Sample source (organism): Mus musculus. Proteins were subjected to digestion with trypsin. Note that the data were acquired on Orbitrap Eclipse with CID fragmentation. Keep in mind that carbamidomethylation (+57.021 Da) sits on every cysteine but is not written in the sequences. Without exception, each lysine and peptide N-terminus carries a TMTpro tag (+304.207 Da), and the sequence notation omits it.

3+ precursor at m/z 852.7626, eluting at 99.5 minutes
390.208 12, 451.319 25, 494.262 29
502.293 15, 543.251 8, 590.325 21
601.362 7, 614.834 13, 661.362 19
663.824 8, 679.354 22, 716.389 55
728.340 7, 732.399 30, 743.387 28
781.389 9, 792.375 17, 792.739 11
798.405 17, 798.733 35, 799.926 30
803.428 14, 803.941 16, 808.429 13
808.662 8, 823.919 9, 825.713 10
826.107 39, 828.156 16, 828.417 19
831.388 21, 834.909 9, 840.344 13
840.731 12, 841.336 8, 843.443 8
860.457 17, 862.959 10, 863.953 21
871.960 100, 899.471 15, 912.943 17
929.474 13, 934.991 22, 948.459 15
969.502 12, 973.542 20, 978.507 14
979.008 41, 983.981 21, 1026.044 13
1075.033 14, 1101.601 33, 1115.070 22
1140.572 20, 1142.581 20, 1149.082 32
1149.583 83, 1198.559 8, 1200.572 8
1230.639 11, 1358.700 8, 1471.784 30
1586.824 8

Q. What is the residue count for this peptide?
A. Residue count: 20.

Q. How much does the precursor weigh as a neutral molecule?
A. Evaluating 3 × (m/z − 1.00728) gives 2555.266 Da.

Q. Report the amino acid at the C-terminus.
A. Arginine [R].

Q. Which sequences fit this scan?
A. GAS[Phospho]VDRDLQEQLQAASISQR (99%)

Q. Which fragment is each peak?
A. y3 (390.208), b7-H3PO4 2+ (494.262), b3-H3PO4 (502.293), b7 2+ (543.251), y5 (590.325), b4-H3PO4 (601.362), b9-H3PO4 2+ (614.834), y6 (661.362), b9 2+ (663.824), b10-H3PO4 2+ (679.354), b5-H3PO4 (716.389), b10 2+ (728.340), y7 (732.399), b11-H3PO4 2+ (743.387), b11 2+ (792.375), b12-H3PO4 2+ (799.926), y8 (860.457), y15-H2O 2+ (862.959), b13-H3PO4 2+ (863.953), y15 2+ (871.960), b14-H3PO4 2+ (899.471), b13 2+ (912.943), y16 2+ (929.474), b15-H3PO4 2+ (934.991), b14 2+ (948.459), y9 (973.542), b16-H3PO4 2+ (978.507), y17 2+ (979.008), b15 2+ (983.981), b17-H2O 2+ (1075.033), y10 (1101.601), y11 (1230.639), y12 (1358.700), y13 (1471.784), y14 (1586.824)

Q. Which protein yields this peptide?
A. Rho guanine nucleotide exchange factor TIAM1 (Tiam1, Q60610), residues 1517 to 1536.

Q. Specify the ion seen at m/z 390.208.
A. m/z 390.208 is assigned as y3, that is, the last 3 residues (SQR), charge 1+.